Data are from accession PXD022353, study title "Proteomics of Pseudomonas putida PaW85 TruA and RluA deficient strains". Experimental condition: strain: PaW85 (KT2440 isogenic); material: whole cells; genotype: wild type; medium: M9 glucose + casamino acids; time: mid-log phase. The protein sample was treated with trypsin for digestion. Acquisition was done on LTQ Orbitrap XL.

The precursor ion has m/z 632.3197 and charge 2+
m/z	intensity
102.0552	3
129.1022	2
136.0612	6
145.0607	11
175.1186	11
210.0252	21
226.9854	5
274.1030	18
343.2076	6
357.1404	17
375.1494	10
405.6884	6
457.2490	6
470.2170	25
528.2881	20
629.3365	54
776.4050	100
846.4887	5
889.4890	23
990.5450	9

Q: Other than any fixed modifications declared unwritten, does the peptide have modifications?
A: None to report.

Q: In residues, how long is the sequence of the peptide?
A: 12 amino acid residues.

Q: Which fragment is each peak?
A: y1 (175.1186) | y3 (343.2076) | y4 (457.2490) | y5 (528.2881) | y6 (629.3365) | y7 (776.4050) | y8 (889.4890) | b2 (145.0607) | b3 (274.1030) | b4 (375.1494) | b4-H2O (357.1404) | immonium E (102.0552)

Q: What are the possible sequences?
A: SGETLFTANPAR [0.99]

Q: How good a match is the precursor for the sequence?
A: Calculated m/z: 632.3200; error: -0.5 ppm.